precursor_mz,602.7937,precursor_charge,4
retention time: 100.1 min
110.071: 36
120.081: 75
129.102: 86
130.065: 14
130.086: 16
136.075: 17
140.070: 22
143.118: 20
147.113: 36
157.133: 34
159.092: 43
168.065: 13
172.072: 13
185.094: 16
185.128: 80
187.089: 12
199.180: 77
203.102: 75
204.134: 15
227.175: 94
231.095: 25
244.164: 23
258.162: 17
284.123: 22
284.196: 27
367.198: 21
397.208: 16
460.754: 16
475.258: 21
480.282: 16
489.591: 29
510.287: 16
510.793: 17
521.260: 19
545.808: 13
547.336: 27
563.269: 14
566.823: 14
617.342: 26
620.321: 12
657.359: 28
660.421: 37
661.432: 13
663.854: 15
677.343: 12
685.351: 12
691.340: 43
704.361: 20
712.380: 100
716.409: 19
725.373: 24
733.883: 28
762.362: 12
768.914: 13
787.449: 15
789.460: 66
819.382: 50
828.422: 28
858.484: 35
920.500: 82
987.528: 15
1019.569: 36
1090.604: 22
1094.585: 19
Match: TEGNEQMKLENFEAAVHLYGK - high
Elemental formula: C105H162N28O35S
Calculated mass: 2407.1478 Da
Intensity explained: 27%
Backbone bonds with an ion: 10 of 20
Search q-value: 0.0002
Organism: Mus musculus
What each peak is:
110.071: 36 <immonium H>
120.081: 75 <immonium F>
129.102: 86 <y1-H2O>
130.065: 14 <unknown>
130.086: 16 <y1-NH3>
136.075: 17 <immonium Y>
140.070: 22 <unknown>
143.118: 20 <unknown>
147.113: 36 <y1>
157.133: 34 <unknown>
159.092: 43 <unknown>
168.065: 13 <unknown>
172.072: 13 <unknown>
185.094: 16 <unknown>
185.128: 80 <unknown>
187.089: 12 <unknown>
199.180: 77 <unknown>
203.102: 75 <a2>
204.134: 15 <y2>
227.175: 94 <unknown>
231.095: 25 <b2>
244.164: 23 <unknown>
258.162: 17 <unknown>
284.123: 22 <unknown>
284.196: 27 <unknown>
367.198: 21 <y3>
397.208: 16 <unknown>
460.754: 16 <unknown>
475.258: 21 <unknown>
480.282: 16 <y4>
489.591: 29 <unknown>
510.287: 16 <unknown>
510.793: 17 <unknown>
521.260: 19 <unknown>
545.808: 13 <unknown>
547.336: 27 <unknown>
563.269: 14 <unknown>
566.823: 14 <unknown>
617.342: 26 <y5>
620.321: 12 <unknown>
657.359: 28 <unknown>
660.421: 37 <unknown>
661.432: 13 <unknown>
663.854: 15 <unknown>
677.343: 12 <unknown>
685.351: 12 <unknown>
691.340: 43 <unknown>
704.361: 20 <unknown>
712.380: 100 <unknown>
716.409: 19 <y6>
725.373: 24 <unknown>
733.883: 28 <unknown>
762.362: 12 <unknown>
768.914: 13 <unknown>
787.449: 15 <y7>
789.460: 66 <unknown>
819.382: 50 <unknown>
828.422: 28 <unknown>
858.484: 35 <y8>
920.500: 82 <unknown>
987.528: 15 <y9>
1019.569: 36 <unknown>
1090.604: 22 <unknown>
1094.585: 19 <unknown>
Apparently also in the isolation window: IAVMELFRPK/2 at m/z 602.35, with b2 185.128, y2 244.164, b3 284.196, y4 547.336, y5 660.421, y6 789.460, y7 920.500, y8 1019.569, y9 1090.604

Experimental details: The sample is from Mus musculus. Digestion enzyme: trypsin. The measurements used Orbitrap Exploris 480 as the mass spectrometer and HCD for fragmentation.